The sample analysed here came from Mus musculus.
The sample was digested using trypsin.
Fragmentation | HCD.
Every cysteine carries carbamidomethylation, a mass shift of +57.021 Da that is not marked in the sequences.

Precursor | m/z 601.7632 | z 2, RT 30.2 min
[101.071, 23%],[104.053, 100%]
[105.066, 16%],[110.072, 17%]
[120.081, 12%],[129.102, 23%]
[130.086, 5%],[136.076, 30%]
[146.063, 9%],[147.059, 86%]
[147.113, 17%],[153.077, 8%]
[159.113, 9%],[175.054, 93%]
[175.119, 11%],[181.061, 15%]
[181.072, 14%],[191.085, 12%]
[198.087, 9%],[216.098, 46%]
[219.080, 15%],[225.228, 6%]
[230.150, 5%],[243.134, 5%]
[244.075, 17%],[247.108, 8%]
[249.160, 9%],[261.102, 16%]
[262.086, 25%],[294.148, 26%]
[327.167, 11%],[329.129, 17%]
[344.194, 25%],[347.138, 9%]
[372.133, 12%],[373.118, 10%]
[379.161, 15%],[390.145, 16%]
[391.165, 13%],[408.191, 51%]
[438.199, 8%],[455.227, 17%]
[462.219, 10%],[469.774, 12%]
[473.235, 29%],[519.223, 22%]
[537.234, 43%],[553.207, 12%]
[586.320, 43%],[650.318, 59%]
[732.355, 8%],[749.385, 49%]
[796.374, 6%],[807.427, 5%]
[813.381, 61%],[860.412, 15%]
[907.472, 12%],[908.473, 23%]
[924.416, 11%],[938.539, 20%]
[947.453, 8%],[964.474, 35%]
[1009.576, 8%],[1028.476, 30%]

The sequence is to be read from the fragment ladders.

Precursor m/z 601.7632, charge 2+, neutral mass 1201.512 Da.

The y ladder begins at 19.018 (water plus a proton) and is read from the C-terminus:
y1 147.113: +128.095 = K
y2 294.148: +147.035 = M(+15.99)
y3 408.191: +114.043 = N
y4 537.234: +129.043 = E
y5 650.318: +113.084 = L/I
y6 813.381: +163.063 = Y
y8 1028.476: +215.095 = a gap that may be N + T, or Q + S (this step gives no order)
Delta mass, final y ion to intact peptide (MH+): 174.04 = an unresolved gap

We read the b series from the N-terminus, starting from a proton (1.007):
b? 175.054: +174.047 = possibly S + S
b? 262.086: +87.032 = S
b? 390.145: +128.059 = Q
b? 553.207: +163.062 = Y

Putting the steps together: (174.047 Da)SQYLENM[Oxidation]K. This is not a full sequence. I and L are not distinguished.

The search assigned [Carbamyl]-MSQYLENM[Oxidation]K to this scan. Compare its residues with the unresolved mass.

Gap 174.047 -> [Carbamyl]-M (174.046)
The whole peptide comes to 1201.511 Da, against 1201.512 measured.

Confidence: 0.90
Fragment ions:
| m/z | ion |
|---|---|
| 101.071 | immonium Q |
| 104.053 | immonium M |
| 129.102 | y1-H2O |
| 130.086 | y1-NH3 |
| 136.076 | immonium Y |
| 147.059 | a1 |
| 147.113 | y1 |
| 175.054 | b1 |
| 198.087 | int. SQ-H2O |
| 216.098 | int. SQ |
| 230.150 | y2-CH4SO |
| 243.134 | int. LE |
| 244.075 | b2-H2O |
| 262.086 | b2 |
| 294.148 | y2 |
| 344.194 | y3-CH4SO |
| 372.133 | b3-H2O |
| 373.118 | b3-NH3 |
| 379.161 | int. SQY |
| 390.145 | b3 |
| 391.165 | y3-NH3 |
| 408.191 | y3 |
| 462.219 | y7-H2O²⁺ |
| 473.235 | y4-CH4SO |
| 519.223 | y4-H2O |
| 537.234 | y4 |
| 553.207 | b4 |
| 586.320 | y5-CH4SO |
| 650.318 | y5 |
| 749.385 | y6-CH4SO |
| 813.381 | y6 |
| 924.416 | y7-NH3 |
| 964.474 | y8-CH4SO |
| 1028.476 | y8 |